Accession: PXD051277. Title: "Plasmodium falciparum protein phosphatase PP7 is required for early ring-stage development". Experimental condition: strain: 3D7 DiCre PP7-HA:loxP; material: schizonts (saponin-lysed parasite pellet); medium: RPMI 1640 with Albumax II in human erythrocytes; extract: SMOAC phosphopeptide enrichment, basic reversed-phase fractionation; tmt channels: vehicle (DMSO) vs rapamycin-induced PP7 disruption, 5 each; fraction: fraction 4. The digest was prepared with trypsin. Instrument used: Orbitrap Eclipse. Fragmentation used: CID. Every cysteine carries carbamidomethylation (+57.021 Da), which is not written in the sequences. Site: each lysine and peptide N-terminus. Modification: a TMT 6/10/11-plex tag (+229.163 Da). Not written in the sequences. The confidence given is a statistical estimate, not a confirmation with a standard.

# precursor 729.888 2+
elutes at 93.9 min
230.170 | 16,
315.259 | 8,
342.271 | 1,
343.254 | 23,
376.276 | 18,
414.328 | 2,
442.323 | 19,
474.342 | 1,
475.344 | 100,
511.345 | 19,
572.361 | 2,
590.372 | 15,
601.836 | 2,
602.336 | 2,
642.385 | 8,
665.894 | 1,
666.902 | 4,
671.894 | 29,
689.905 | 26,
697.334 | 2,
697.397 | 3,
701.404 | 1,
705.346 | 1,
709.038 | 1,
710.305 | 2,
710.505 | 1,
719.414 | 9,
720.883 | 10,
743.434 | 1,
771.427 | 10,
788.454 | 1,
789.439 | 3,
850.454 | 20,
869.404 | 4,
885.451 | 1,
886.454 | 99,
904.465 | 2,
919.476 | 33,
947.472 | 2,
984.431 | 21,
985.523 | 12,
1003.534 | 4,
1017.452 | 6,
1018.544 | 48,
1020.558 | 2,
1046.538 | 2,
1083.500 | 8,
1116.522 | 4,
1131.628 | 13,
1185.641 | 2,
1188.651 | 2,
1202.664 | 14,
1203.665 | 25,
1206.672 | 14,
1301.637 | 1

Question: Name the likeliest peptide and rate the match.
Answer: IVS(+79.97)MEDVK - firm

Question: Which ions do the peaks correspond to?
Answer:
  475.344 y2
  886.454 b6-H3PO4
  1018.544 y7-H3PO4
  919.476 y6-H3PO4
  343.254 b1
  984.431 b6
  850.454 y5
  442.323 b2
  511.345 b3-H3PO4
  376.276 y1
  230.170 tag ion
  590.372 y3
  985.523 b7-H3PO4
  720.883 parent-H2O++
  771.427 b5-H3PO4
  719.414 y4
  642.385 b4-H3PO4
  315.259 a1
  1083.500 b7
  1017.452 y6
  869.404 b5
  1116.522 y7
  414.328 a2
  572.361 y3-H2O
  701.404 y4-H2O

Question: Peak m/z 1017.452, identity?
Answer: Assignment for m/z 1017.452: y6, i.e. the last 6 residues (SMEDVK), charge 1+.